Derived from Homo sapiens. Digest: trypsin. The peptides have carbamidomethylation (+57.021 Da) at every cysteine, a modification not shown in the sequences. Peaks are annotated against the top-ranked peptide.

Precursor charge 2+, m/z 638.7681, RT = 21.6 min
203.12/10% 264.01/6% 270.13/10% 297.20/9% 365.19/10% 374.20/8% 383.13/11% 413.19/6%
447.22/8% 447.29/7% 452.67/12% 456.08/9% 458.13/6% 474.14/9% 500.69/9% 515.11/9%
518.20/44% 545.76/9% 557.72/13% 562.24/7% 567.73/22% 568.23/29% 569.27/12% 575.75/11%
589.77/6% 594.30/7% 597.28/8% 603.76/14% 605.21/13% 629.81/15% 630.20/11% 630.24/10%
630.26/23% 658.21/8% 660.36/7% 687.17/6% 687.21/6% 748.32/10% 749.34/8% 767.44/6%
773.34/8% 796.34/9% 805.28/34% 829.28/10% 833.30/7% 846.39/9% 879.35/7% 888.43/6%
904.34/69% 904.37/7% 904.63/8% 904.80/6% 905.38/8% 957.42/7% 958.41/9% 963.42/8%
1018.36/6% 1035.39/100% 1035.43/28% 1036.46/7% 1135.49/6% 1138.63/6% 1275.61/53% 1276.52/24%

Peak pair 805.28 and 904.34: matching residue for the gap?
The observed gap, 99.06, agrees with the residue mass of valine (V), 99.07.

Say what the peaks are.
447.22: y4
562.24: y5
805.28: y6
904.34: y7
452.67: y7++
1035.39: y8
518.20: y8++
567.73: y9++
1018.36: y8-NH3
589.77: precursor-H3PO4++
630.26: precursor-NH3++
458.13: int VY(+79.97)D
568.23: y9++ isotope

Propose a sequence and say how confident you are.
AAVMVY(+79.97)DDANK
Match probability: 0.99